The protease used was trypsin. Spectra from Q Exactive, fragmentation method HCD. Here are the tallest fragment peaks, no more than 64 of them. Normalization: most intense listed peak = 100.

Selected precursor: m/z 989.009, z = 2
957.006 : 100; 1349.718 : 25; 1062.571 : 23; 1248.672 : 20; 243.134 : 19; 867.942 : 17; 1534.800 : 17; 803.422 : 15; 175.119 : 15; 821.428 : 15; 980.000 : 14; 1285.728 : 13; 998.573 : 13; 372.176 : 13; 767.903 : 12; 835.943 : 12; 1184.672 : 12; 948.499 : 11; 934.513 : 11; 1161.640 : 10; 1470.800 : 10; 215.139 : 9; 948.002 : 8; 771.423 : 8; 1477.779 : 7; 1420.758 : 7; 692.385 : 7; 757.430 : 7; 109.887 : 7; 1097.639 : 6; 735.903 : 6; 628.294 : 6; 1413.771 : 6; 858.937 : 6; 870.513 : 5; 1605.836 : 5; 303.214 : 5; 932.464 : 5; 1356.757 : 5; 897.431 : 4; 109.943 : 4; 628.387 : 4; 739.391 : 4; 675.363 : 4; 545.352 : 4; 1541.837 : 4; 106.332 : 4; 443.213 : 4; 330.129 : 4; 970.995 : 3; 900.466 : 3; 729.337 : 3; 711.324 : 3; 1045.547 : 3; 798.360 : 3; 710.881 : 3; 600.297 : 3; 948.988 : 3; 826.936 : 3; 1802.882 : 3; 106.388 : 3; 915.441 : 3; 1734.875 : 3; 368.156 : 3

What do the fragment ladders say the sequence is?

The precursor m/z of 989.009 at charge 2+ translates to a neutral mass of 1976.003 Da.

For the y series, read from the C-terminus and start from water plus a proton (19.018):
y1 175.119: +156.101 = R
y2 303.214: +128.095 = K
y4 545.352: +242.138 = tentatively E + L/I, or K + N, order unknown
y5 692.385: +147.033 = M(+15.99)
y6 821.428: +129.043 = E
y7 934.513: +113.085 = L/I
y8 1062.571: +128.058 = Q
y9 1161.640: +99.069 = V
y10 1248.672: +87.032 = S
y11 1349.718: +101.046 = T
y12 1420.758: +71.040 = A
y13 1477.779: +57.021 = G
y14 1534.800: +57.021 = G
y15 1605.836: +71.036 = A
y16 1734.875: +129.039 = E
Subtracting the last y ion from MH+: 242.14 = tentatively E + L/I, or K + N, order unknown

The b series is read from the N-terminus and starts from a proton (1.007):
b2 243.134: +242.127 = tentatively E + L/I, or K + N, order unknown
b3 372.176: +129.042 = E
b4 443.213: +71.037 = A
b(n) 628.294: +185.081 = tentatively A + N, or G + Q, order unknown
b(n) 729.337: +101.043 = T
b(n) 915.441: +186.104 = tentatively S + V, order unknown
b(n) 1802.882: +887.441 = a stretch of undetermined residues
Between the last b ion and the whole peptide (MH+ - H2O): 156.12 = R

Together the steps give (242.127 Da)EAGGATSVQLEM[Oxidation](242.138 Da)KR, with each open stretch written as its mass. L stands for leucine or isoleucine, which have the same mass.

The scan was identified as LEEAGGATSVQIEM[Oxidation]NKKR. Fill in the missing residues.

LE weighs 242.127, for the gap of 242.127.
NK weighs 242.138, for the gap of 242.138.
Total: 1976.000 Da calculated, 1976.003 Da from the precursor.

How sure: 99%
Fragment ions:
175.12: y1
215.14: a2
243.13: b2
303.21: y2
330.13: int EEA
372.18: b3
443.21: b4
545.35: y4
600.30: a7
628.29: b7
628.39: y5-CH4SO
675.36: y11++
692.39: y5
710.88: y12++
711.32: b8-H2O
729.34: b8
735.90: y14-CH4SO++
739.39: y13++
757.43: y6-CH4SO
767.90: y14++
771.42: y15-CH4SO++
798.36: b9-H2O
803.42: y15++
821.43: y6
835.94: y16-CH4SO++
858.94: y16-H2O++
867.94: y16++
870.51: y7-CH4SO
897.43: b10-H2O
900.47: y17-CH4SO++
915.44: b10
932.46: y17++
934.51: y7
957.01: prec-CH4SO++
980.00: prec-H2O++
998.57: y8-CH4SO
1045.55: y8-NH3
1062.57: y8
1097.64: y9-CH4SO
1161.64: y9
1184.67: y10-CH4SO
1248.67: y10
1285.73: y11-CH4SO
1349.72: y11
1356.76: y12-CH4SO
1413.77: y13-CH4SO
1420.76: y12
1470.80: y14-CH4SO
1477.78: y13
1534.80: y14
1541.84: y15-CH4SO
1605.84: y15
1734.88: y16
1802.88: b17